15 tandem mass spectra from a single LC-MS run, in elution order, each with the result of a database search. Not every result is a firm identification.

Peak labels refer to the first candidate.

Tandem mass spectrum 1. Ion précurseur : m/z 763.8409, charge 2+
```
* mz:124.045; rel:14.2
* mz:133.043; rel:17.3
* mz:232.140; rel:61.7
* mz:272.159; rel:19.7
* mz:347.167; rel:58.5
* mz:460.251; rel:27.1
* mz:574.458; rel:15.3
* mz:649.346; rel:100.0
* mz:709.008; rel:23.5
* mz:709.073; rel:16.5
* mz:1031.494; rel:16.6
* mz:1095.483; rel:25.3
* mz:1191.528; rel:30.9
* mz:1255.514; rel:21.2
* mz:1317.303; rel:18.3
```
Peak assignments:
232.140 → y2
347.167 → y3
460.251 → y4
1095.483 → y10
1255.514 → y11
272.159 → b3
1031.494 → y10-CH4SO
1191.528 → y11-CH4SO
133.043 → C(cam) immonium
Proposed sequence: SAIC(+57.02)GSC(+57.02)AM(+15.99)IIN(+0.98)GR - very likely, 90%
Cleavages seen: 5 of 13; Protein match: Fumarate reductase iron-sulfur subunit (NAMH_1124, B9LA63); Neutral mass: 1525.667 Da

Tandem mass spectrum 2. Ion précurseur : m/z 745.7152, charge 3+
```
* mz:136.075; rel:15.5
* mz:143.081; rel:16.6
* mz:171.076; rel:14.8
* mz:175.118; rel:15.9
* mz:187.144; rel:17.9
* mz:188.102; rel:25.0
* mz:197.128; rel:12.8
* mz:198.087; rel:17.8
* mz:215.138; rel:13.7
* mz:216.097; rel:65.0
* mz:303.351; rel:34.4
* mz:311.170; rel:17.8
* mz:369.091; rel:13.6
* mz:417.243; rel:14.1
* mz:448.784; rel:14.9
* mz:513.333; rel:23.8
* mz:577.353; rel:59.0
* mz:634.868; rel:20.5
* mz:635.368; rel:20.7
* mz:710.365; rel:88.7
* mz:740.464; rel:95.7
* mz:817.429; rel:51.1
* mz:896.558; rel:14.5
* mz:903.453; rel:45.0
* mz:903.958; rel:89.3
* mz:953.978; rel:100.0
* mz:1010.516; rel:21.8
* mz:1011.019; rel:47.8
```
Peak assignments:
175.118 → y1
417.243 → y3
740.464 → y6
896.558 → y7
448.784 → y7 2+
577.353 → y9 2+
634.868 → y10 2+
710.365 → y11 2+
817.429 → y13 2+
903.453 → y15 2+
953.978 → y16 2+
1010.516 → y17 2+
216.097 → b2
198.087 → b2-H2O
311.170 → b3-H2O
188.102 → a2
187.144 → int TL-CO
197.128 → int TL-H2O
215.138 → int TL
635.368 → y10 2+ isotope
903.958 → y15 2+ isotope
1011.019 → y17 2+ isotope
Proposed sequence: NTLTGDTLC(+47.98)DEKRPIILER - very likely, 90%
Cleavages seen: 11 of 18; Protein match: Elongation factor G (fusA, B9L7K0); Neutral mass: 2234.124 Da

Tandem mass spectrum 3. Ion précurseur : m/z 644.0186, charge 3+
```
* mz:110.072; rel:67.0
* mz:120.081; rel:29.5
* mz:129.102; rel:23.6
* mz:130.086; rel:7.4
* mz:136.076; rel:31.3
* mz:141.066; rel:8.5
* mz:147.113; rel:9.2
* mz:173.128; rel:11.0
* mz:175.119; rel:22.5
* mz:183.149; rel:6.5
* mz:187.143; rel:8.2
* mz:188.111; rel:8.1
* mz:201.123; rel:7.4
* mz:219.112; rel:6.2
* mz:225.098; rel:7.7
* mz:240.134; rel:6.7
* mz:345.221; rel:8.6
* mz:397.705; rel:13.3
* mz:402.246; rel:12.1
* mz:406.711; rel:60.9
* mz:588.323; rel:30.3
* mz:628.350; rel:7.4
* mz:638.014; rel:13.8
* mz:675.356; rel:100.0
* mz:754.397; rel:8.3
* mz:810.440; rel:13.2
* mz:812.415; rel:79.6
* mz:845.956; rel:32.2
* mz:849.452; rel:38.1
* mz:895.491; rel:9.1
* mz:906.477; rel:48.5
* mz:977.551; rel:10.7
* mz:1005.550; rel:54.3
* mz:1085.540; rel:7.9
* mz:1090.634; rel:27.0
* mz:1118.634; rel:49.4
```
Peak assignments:
175.119 → y1
402.246 → y3
588.323 → y4
675.356 → y5
812.415 → y6
406.711 → y6 2+
810.440 → y14 2+
845.956 → y15 2+
895.491 → y16 2+
141.066 → b2
240.134 → b3
849.452 → b9
906.477 → b10
1005.550 → b11
1118.634 → b12
628.350 → b13 2+
397.705 → y6-H2O 2+
977.551 → a11
1090.634 → a12
638.014 → prec-H2O 3+
225.098 → int HS
110.072 → H immonium
Proposed sequence: (+26.02)-GGVALRPGDGVIHSWLNR - likely, 75%
Neutral mass: 1929.034 Da

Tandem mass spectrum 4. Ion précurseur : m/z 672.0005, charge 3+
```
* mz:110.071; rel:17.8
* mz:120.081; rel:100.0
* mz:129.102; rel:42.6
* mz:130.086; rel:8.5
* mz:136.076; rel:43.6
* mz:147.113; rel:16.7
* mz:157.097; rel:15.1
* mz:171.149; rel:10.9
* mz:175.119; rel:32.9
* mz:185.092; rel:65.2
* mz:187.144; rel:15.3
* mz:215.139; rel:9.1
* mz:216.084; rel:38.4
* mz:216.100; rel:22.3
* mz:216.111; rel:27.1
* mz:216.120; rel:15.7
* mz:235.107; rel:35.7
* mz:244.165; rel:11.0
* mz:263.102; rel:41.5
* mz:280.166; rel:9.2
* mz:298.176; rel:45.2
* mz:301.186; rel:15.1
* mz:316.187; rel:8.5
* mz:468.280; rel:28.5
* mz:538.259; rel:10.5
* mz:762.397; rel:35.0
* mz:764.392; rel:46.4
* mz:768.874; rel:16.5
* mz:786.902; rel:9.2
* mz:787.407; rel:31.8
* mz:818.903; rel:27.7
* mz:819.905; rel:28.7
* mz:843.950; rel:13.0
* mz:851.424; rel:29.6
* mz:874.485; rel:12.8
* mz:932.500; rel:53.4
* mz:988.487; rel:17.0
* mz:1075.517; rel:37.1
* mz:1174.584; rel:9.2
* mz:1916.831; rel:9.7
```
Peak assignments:
175.119 → y1
764.392 → y6
851.424 → y7
988.487 → y8
1075.517 → y9
538.259 → y9 2+
1174.584 → y10
818.903 → y14 2+
263.102 → b2
786.902 → y14-CH4SO 2+
235.107 → a2
157.097 → int SP-CO
185.092 → int SP
187.144 → int LT-CO
215.139 → int LT
298.176 → int LTT-H2O
316.187 → int LTT
110.071 → H immonium
120.081 → F immonium
136.076 → Y immonium
787.407 → y14-CH4SO 2+ isotope
Proposed sequence: FDLTTIM(+15.99)VSHSPSEIYR with an M+2 precursor - near certain, 99%
Cleavages seen: 8 of 16; Protein match: ATPase (NAMH_0196, B9L7L2); Neutral mass: 2012.980 Da (M+2 peak)

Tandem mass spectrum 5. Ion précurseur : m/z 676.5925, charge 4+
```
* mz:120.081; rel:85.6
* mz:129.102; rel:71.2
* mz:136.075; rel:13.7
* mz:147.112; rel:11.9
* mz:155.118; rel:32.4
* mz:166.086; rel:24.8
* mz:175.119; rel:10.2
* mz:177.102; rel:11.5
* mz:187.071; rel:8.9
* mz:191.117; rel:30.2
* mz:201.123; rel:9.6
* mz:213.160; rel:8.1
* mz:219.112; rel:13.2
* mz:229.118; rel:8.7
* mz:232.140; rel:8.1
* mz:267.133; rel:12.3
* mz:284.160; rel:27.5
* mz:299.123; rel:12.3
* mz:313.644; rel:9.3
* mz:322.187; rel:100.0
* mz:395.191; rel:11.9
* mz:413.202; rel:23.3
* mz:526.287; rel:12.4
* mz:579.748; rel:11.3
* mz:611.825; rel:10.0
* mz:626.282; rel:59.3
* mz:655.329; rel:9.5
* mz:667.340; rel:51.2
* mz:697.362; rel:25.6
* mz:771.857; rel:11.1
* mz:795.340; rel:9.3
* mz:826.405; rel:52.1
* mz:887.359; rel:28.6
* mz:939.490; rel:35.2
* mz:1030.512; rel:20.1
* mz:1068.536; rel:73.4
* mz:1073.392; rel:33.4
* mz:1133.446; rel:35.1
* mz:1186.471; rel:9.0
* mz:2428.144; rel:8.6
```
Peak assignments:
175.119 → y1
232.140 → y2
626.282 → y5
313.644 → y5 2+
887.359 → y7
771.857 → y13 2+
284.160 → b5-NH3 2+
120.081 → F immonium
Proposed sequence: INDKIFSEVIKGEEIVTC(+57.02)PHC(+57.02)GR with an M+2 precursor - toss-up, 50%; IN(+0.98)DKIFSEVIKGEEIVTC(+57.02)PHC(+57.02)GR with an M+1 precursor - long shot, 10%
The 1 Da shift has two readings: isotope or deamidation.
Neutral mass: 2702.341 Da (M+2 peak)

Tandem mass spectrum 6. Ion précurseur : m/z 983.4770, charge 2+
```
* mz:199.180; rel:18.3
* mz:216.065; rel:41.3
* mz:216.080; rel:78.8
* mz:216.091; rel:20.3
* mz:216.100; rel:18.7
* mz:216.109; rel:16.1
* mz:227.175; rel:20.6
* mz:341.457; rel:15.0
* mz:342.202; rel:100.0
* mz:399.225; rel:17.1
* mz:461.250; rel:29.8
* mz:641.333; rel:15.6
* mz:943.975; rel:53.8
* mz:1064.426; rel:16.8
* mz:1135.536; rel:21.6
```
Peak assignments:
461.250 → y3
1135.536 → y9
227.175 → b2
342.202 → b3
199.180 → a2
216.100 → int GTG
399.225 → int LDVA
Proposed sequence: ILDVAC(+57.02)GTGDM(+15.99)IEIWQK with an M+1 precursor - very likely, 85%
Cleavages seen: 4 of 16; Protein match: Demethylmenaquinone methyltransferase (menG, B9L936); Neutral mass: 1964.939 Da (M+1 peak)

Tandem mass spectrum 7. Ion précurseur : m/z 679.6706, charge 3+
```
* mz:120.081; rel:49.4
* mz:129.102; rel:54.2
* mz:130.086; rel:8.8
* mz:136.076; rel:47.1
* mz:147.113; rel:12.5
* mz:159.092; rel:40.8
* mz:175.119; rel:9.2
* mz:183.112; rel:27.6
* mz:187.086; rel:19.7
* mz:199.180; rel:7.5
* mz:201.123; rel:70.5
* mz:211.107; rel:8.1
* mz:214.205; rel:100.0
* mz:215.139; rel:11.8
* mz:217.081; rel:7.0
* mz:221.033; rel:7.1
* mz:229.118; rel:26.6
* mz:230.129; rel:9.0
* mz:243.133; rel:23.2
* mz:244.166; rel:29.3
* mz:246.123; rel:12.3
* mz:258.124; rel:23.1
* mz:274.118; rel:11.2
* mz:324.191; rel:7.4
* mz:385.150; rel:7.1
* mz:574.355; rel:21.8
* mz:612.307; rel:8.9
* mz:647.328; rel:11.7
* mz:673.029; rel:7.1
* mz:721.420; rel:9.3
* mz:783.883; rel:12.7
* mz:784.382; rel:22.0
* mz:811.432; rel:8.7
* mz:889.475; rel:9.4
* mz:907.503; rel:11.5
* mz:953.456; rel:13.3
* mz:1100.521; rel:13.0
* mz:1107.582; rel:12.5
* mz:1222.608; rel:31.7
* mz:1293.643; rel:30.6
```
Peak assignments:
147.113 → y1
244.166 → y2
574.355 → y5
721.420 → y6
907.503 → y7
1107.582 → y9
1222.608 → y10
1293.643 → y11
647.328 → y11 2+
783.883 → y13 2+
229.118 → b2
129.102 → y1-H2O
130.086 → y1-NH3
211.107 → b2-H2O
324.191 → b3-H2O
201.123 → a2
215.139 → int LE-CO
217.081 → int ES
230.129 → int WA-CO
243.133 → int LE
246.123 → int SW-CO
258.124 → int WA
274.118 → int SW
120.081 → F immonium
159.092 → W immonium
784.382 → y13 2+ isotope
Proposed sequence: EVLESWAN(+0.98)AEWFTTKPK - near certain, 99%
Cleavages seen: 10 of 16; Protein match: Aconitate hydratase B (acnB, B9L6J0); Neutral mass: 2035.990 Da

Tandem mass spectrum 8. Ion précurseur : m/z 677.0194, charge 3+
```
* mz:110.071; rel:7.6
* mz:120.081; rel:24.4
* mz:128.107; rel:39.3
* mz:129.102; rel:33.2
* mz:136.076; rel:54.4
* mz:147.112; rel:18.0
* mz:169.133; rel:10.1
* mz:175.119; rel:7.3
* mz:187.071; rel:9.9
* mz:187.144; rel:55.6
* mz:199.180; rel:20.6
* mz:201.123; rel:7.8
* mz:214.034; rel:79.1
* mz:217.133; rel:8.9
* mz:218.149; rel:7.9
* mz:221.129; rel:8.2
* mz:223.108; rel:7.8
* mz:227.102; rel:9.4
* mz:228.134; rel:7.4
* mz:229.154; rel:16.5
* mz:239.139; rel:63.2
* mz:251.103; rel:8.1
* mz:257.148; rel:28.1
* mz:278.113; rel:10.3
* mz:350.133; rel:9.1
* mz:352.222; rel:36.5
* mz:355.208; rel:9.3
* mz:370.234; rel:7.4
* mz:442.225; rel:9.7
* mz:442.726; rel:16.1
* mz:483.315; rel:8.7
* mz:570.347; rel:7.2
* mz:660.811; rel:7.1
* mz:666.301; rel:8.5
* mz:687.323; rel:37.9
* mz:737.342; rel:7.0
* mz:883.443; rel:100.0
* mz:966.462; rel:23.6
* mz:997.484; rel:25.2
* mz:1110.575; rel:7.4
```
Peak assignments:
147.112 → y1
218.149 → y2
355.208 → y3
687.323 → y6
883.443 → y8
442.225 → y8 2+
997.484 → y9
1110.575 → y10
257.148 → b2
370.234 → b3
483.315 → b4
570.347 → b5
129.102 → y1-H2O
201.123 → y2-NH3
239.139 → b2-H2O
352.222 → b3-H2O
128.107 → a1
229.154 → a2
187.071 → int GE
223.108 → int SY-CO
228.134 → int LN
251.103 → int SY
350.133 → int YGE
666.301 → int PVC(+57.02)TAH
110.071 → H immonium
136.076 → Y immonium
Proposed sequence: (+42.01)-LTIISYGELNPVC(+57.02)TAHAK - very likely, 90%
Cleavages seen: 11 of 17; Protein match: Peptidoglycan-associated lipoprotein (pal, B9L7Z3); Neutral mass: 2028.036 Da

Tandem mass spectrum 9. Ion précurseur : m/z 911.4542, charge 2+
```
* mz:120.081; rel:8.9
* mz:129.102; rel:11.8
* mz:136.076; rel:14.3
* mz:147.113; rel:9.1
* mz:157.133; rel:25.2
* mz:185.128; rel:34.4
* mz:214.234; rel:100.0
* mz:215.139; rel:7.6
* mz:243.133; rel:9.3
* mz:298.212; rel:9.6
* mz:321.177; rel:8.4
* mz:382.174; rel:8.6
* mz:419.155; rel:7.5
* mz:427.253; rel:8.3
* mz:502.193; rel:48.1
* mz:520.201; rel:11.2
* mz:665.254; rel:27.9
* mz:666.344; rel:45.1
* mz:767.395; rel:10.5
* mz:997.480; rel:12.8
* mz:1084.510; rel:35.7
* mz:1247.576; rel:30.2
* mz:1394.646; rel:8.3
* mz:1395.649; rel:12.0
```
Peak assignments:
147.113 → y1
321.177 → y3
666.344 → y6
767.395 → y7
997.480 → y9
1084.510 → y10
1247.576 → y11
1394.646 → y12
185.128 → b2
298.212 → b3
427.253 → b4
129.102 → y1-H2O
157.133 → a2
215.139 → int LE-CO
243.133 → int LE
120.081 → F immonium
136.076 → Y immonium
1395.649 → y12 isotope
Proposed sequence: AILEFYSTETPFTSSK with an M+1 precursor - near certain, 99%
Cleavages seen: 10 of 15; Protein match: UvrABC system protein C (uvrC, B9L9T8); Neutral mass: 1820.894 Da (M+1 peak)

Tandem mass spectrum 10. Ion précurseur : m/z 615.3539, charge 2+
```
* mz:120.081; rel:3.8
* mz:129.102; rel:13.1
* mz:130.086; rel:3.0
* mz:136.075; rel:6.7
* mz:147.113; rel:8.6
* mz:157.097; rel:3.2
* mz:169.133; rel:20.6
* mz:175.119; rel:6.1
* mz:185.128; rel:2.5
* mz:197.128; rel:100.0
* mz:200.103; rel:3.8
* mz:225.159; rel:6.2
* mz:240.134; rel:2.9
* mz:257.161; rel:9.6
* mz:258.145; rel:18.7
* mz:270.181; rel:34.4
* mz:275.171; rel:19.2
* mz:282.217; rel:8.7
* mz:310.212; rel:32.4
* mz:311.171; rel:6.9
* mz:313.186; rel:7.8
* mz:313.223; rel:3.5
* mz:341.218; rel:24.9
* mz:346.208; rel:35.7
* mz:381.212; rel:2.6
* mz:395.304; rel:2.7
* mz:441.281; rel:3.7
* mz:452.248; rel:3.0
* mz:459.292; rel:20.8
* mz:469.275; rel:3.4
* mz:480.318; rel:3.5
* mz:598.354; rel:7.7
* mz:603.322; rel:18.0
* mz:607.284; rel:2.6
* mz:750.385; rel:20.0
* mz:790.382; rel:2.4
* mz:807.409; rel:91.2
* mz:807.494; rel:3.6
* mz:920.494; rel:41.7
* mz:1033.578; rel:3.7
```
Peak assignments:
175.119 → y1
603.322 → y6
750.385 → y7
807.409 → y8
920.494 → y9
1033.578 → y10
197.128 → b2
310.212 → b3
480.318 → b5
790.382 → y8-NH3
169.133 → a2
282.217 → a3
240.134 → int IGS-H2O
258.145 → int IGS
341.218 → int GIIG
120.081 → F immonium
Proposed sequence: (+26.02)-LGIIGFGNIGSR - very likely, 85%
Cleavages seen: 6 of 11; Protein match: D-3-phosphoglycerate dehydrogenase (serA, B9L9K8); Neutral mass: 1228.693 Da

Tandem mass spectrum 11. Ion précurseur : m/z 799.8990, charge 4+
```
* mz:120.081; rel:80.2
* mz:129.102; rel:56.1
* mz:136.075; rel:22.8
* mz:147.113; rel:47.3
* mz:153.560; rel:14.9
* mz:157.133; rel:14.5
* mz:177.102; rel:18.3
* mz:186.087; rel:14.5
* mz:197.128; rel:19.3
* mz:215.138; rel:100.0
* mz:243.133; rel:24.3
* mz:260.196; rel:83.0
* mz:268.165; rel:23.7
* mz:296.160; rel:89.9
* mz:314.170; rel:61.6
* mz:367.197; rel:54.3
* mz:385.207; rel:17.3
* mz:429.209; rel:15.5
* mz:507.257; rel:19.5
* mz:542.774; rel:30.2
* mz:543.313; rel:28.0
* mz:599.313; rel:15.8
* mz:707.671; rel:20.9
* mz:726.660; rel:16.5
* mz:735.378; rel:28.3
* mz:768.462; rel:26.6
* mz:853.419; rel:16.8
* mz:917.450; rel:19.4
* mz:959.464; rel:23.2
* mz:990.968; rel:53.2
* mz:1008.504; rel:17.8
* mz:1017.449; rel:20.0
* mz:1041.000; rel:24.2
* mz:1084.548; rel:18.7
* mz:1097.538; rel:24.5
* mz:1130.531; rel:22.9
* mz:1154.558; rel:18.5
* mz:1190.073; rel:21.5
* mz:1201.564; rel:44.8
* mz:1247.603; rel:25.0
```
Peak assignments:
147.113 → y1
260.196 → y2
543.313 → y5
768.462 → y7
853.419 → y15 2+
917.450 → y16 2+
990.968 → y17 2+
1154.558 → y20 2+
1190.073 → y21 2+
243.133 → b2
314.170 → b3
385.207 → b4
129.102 → y1-H2O
296.160 → b3-H2O
367.197 → b4-H2O
215.138 → a2
186.087 → int NA
120.081 → F immonium
136.075 → Y immonium
Proposed sequence: ELAALGFNADLVM(+15.99)QSFC(+57.02)HTAAYPKPADIK with an M+2 precursor - very likely, 90%
Cleavages seen: 12 of 28; Protein match: Aconitate hydratase B (acnB, B9L6J0); Neutral mass: 3195.567 Da (M+2 peak)

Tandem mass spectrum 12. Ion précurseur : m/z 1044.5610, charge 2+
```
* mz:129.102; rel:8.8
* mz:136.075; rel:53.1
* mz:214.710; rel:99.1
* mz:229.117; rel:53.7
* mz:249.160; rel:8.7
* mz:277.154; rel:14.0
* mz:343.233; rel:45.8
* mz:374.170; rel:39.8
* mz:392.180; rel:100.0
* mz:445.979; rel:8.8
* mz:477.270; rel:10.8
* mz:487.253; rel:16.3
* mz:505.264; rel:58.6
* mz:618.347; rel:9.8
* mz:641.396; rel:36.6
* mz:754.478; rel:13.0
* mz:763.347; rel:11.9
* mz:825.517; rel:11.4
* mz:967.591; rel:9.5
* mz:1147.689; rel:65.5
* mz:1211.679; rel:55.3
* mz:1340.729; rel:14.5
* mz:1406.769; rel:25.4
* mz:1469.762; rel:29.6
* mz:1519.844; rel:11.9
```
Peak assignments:
343.233 → y3
641.396 → y7
754.478 → y8
825.517 → y9
967.591 → y11
1211.679 → y13
1340.729 → y14
1469.762 → y15
229.117 → b2
392.180 → b3
505.264 → b4
618.347 → b5
129.102 → y1-H2O
374.170 → b3-H2O
487.253 → b4-H2O
477.270 → a4
249.160 → int YL-CO
277.154 → int YL
136.075 → Y immonium
Proposed sequence: EVYLIEEPM(+15.99)AAAIGAGLPVK with an M+1 precursor - very likely, 90%; EVYLIEEP(+15.99)MAAAIGAGLPVK with an M+1 precursor - long shot, 5%
The site of the modification is ambiguous.
Cleavages seen: 11 of 19; Protein match: Cell shape-determining protein MreB (mreB, B9L774); Neutral mass: 2087.107 Da (M+1 peak)

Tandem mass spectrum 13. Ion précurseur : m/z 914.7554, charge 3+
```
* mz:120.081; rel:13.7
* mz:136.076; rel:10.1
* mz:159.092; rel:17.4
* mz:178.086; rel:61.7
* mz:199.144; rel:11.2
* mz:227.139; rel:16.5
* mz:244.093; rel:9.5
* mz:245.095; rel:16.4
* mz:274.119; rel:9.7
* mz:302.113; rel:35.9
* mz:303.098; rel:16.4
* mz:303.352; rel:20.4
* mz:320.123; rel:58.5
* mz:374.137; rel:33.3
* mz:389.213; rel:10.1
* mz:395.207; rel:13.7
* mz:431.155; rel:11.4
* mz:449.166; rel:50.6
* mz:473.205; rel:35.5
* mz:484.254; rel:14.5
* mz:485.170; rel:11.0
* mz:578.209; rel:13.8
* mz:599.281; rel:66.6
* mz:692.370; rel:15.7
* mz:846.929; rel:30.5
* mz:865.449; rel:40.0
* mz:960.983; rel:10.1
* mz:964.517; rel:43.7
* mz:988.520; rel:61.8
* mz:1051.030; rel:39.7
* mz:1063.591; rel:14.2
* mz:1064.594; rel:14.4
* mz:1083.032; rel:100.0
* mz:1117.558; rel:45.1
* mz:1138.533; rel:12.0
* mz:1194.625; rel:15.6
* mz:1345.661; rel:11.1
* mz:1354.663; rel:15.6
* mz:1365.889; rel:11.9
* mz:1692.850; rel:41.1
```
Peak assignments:
865.449 → y8
964.517 → y9
1063.591 → y10
1194.625 → y11
1354.663 → y12
1692.850 → y16
846.929 → y16 2+
960.983 → y18 2+
1083.032 → y20 2+
320.123 → b2
449.166 → b3
578.209 → b4
1051.030 → y20-CH4SO 2+
1138.533 → y21-H2O 2+
302.113 → b2-H2O
303.098 → b2-NH3
431.155 → b3-H2O
178.086 → a1
199.144 → int VV
244.093 → int NE
245.095 → int PM(+15.99)
374.137 → int EPM(+15.99)
473.205 → int PM(+15.99)EV
136.076 → Y immonium
1064.594 → y10 isotope
Proposed sequence: (+42.01)-YNEEPM(+15.99)EVGPLAC(+57.02)MVVNYAAGNKK - long shot, 25%
Neutral mass: 2741.244 Da

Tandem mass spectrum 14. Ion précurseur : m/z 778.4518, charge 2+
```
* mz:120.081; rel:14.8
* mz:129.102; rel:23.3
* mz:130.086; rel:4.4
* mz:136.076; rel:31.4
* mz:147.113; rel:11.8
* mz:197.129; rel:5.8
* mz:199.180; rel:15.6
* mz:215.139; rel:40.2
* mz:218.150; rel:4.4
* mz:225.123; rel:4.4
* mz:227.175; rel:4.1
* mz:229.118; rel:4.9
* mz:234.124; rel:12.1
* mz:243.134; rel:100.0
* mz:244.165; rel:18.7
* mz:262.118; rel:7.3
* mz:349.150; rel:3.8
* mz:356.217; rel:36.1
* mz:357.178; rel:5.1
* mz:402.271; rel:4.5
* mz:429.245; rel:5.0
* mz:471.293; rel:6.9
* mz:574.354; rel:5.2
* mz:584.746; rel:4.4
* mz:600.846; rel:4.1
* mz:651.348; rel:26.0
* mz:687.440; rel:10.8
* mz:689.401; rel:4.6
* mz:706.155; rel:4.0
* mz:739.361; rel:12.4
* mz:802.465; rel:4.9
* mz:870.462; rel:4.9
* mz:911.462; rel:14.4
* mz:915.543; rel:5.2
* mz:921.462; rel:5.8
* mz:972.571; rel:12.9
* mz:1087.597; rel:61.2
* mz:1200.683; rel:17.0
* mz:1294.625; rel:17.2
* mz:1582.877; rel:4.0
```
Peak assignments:
147.113 → y1
218.150 → y2
402.271 → y4
574.354 → y6
687.440 → y7
802.465 → y8
915.543 → y9
972.571 → y10
1087.597 → y11
1200.683 → y12
600.846 → y12 2+
243.134 → b2
356.217 → b3
129.102 → y1-H2O
130.086 → y1-NH3
225.123 → b2-H2O
215.139 → a2
199.180 → int LI-CO
227.175 → int LI
229.118 → int IN(+0.98)
Proposed sequence: IELIN(+0.98)GIDIATAIAK - very likely, 90%
Cleavages seen: 11 of 14; Protein match: Succinate dehydrogenase flavoprotein subunit (NAMH_0814, B9L9B0); Neutral mass: 1554.889 Da

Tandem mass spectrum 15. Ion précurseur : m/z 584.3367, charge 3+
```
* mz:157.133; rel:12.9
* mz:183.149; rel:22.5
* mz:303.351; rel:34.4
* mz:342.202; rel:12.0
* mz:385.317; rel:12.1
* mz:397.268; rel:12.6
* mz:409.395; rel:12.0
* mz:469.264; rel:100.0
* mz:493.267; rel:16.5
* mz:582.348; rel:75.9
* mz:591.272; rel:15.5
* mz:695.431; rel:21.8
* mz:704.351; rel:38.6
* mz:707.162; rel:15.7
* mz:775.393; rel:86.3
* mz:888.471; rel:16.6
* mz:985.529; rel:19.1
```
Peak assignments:
591.272 → y5
704.351 → y6
775.393 → y7
888.471 → y8
985.529 → y9
493.267 → y9 2+
469.264 → b4
582.348 → b5
695.431 → b6
342.202 → int VEL
Proposed sequence: (+26.02)-LTVELIAPIALEEGTR - very likely, 90%
Cleavages seen: 8 of 15; Protein match: Elongation factor Tu (tuf, B9L7I8); Neutral mass: 1749.988 Da

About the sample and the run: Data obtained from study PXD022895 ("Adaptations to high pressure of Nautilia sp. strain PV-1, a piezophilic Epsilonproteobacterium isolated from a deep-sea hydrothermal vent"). This sample is of Nautilia sp. PV-1 origin. Recorded for this sample: strain: PV-1; material: cells; genome: NZ_CP026530. Proteolysis: trypsin. The mass spectrometer was Q Exactive HF.